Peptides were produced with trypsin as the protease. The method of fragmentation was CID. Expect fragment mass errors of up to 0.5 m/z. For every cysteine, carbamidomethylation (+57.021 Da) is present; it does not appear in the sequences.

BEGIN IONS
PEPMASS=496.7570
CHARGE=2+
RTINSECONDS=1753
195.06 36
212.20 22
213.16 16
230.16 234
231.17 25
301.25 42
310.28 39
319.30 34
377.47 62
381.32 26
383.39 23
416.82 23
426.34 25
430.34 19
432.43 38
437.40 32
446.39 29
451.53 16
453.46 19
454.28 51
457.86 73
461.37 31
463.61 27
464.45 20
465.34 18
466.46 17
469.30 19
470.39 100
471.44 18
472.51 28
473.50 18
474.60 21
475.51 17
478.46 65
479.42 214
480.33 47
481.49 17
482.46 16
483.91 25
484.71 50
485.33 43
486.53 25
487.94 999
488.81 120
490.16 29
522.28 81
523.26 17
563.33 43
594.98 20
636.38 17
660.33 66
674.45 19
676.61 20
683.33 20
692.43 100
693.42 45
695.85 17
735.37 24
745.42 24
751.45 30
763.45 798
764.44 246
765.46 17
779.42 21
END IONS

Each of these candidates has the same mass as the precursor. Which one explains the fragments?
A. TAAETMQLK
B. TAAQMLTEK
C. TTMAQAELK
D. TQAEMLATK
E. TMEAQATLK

Answer D: TQAEMLATK.

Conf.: very high, 99%
Peaks accounted for: 212.20 b(2)-H2O, 230.16 b(2), 319.30 y(3), 432.43 y(4), 487.94 precursor-H2O++, 563.33 y(5), 692.43 y(6), 693.42 y(6) isotope, 763.45 y(7), 764.44 y(7) isotope